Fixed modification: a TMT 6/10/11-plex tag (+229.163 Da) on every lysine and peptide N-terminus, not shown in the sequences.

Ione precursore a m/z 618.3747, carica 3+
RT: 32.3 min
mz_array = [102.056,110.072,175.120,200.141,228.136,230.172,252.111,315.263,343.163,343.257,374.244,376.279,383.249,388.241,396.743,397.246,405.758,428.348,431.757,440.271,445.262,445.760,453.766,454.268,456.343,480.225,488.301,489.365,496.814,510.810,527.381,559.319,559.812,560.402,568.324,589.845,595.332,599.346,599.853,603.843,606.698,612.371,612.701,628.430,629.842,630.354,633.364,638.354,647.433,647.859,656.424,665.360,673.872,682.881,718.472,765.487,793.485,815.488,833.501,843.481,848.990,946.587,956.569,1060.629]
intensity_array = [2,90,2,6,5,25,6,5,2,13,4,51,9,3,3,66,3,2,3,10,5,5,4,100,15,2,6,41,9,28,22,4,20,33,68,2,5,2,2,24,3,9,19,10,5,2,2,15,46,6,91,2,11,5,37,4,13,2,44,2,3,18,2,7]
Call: LIAEHNLDASAIK
Assignment confidence: toss-up
Competing matches: LLAEHNLDASAIK (long shot); LLAEHNIDASAIK (long shot)
The sequence fits with Ile and with Leu.
Measured neutral mass: 1852.102 Da
Interpreted peaks under the best match: [(102.06, "imm. E"), (110.07, "imm. H"), (200.14, "int NL-CO"), (228.14, "int NL"), (230.17, "intact tag"), (252.11, "int HN"), (315.26, "a1"), (343.16, "int NLD"), (343.26, "b1"), (376.28, "y1"), (388.24, "b5-H2O^2+"), (397.25, "b5^2+"), (428.35, "a2"), (445.26, "b6-H2O^2+"), (445.76, "b6-H2O^2+ 13C"), (454.27, "b6^2+"), (456.34, "b2"), (480.23, "int HNLD"), (489.37, "y2"), (510.81, "b7^2+"), (527.38, "b3"), (559.32, "b8-H2O^2+"), (559.81, "b8-NH3^2+"), (560.40, "y3"), (568.32, "b8^2+"), (595.33, "b9-NH3^2+"), (599.35, "y9^2+"), (599.85, "y9^2+ 13C"), (603.84, "b9^2+"), (612.37, "p-H2O^3+"), (612.70, "p-NH3^3+"), (628.43, "a4"), (638.35, "b10-H2O^2+"), (647.43, "y4"), (656.42, "b4"), (673.87, "b11-H2O^2+"), (682.88, "b11^2+"), (718.47, "y5"), (765.49, "a5"), (793.49, "b5"), (815.49, "y6-H2O"), (833.50, "y6"), (946.59, "y7"), (1060.63, "y8")]

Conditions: The digest was prepared with trypsin. Fragmentation used: HCD.